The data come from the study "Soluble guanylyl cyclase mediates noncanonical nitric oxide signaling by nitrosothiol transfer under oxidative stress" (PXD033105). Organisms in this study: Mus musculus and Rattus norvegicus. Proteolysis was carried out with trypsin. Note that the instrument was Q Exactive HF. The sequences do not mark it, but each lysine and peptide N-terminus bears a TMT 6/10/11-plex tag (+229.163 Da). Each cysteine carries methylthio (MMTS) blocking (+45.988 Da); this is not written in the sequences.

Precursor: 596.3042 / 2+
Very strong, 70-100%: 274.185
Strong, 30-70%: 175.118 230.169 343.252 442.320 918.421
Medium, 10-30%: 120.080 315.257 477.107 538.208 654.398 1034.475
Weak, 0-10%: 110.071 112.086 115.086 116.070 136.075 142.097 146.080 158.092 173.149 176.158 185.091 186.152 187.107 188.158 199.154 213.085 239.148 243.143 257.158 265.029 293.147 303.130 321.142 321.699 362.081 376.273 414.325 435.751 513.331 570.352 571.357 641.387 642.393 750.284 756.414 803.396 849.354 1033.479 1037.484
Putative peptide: LVPDCDVR (prob. 0.99)
Mods: only the fixed ones
Calculated mass: 1190.5991 Da
Intensity explained: 77%
Backbone bonds with an ion: 6 of 7
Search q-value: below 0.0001
Measured neutral mass: 1190.594 Da
Marked peaks: imm. R-NH3 at 112.086 | y1-NH3+ at 158.092 | y1+ at 175.118 | internal-PD-CO at 185.091 | internal-PD at 213.085 | whole tag at 230.169 | y2-NH3+ at 257.158 | internal-DC at 265.029 | y2+ at 274.185 | a1+ at 315.257 | b1+ at 343.252 | internal-PDC at 362.081 | a2+ at 414.325 | b2+ at 442.320 | internal-PDCD at 477.107 | y4+ at 538.208 | b4+ at 654.398 | y6+ at 750.284 | b5+ at 803.396 | y7+ at 849.354 | b6+ at 918.421